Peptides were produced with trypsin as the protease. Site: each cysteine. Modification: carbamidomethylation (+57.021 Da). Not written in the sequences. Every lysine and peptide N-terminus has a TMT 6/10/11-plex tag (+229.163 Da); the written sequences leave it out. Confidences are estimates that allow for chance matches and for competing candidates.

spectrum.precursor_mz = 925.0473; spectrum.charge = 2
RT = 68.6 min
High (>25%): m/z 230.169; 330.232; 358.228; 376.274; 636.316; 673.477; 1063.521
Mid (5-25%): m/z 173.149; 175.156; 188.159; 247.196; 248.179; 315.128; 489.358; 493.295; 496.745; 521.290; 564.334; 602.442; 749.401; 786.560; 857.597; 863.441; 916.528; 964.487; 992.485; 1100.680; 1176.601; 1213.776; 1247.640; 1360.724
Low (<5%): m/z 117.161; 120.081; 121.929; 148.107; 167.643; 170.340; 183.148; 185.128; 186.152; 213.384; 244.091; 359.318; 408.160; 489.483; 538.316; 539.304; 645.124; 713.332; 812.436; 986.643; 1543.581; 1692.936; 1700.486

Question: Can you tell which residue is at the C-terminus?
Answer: Lysine (K).

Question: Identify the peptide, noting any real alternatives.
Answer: QYDINEAIALLK
Confidence: high, 99%

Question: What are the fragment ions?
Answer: 636.316 -> b3, 230.169 -> tag ion, 376.274 -> y1, 358.228 -> b1, 1063.521 -> b7, 673.477 -> y4, 330.232 -> a1, 992.485 -> b6, 489.358 -> y2, 602.442 -> y3, 749.401 -> b4, 1176.601 -> b8, 863.441 -> b5, 521.290 -> b2, 1247.640 -> b9, 964.487 -> a6, 786.560 -> y5, 857.597 -> y6, 493.295 -> a2, 315.128 -> int. NEA, 1360.724 -> b10, 916.528 -> prec-NH3²⁺, 1213.776 -> y9, 1100.680 -> y8, 244.091 -> int. NE, 185.128 -> int. AI, 986.643 -> y7

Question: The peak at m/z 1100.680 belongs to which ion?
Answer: Ion y8 is the peak at m/z 1100.680: the last 8 residues (NEAIALLK), charge 1+.

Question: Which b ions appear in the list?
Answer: b1, b2, b3, b4, b5, b6, b7, b8, b9 and b10.

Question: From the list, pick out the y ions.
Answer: y1, y2, y3, y4, y5, y6, y7, y8 and y9.

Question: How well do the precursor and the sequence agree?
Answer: Taking 925.0454 as the calculated m/z, the error equals +2.1 ppm.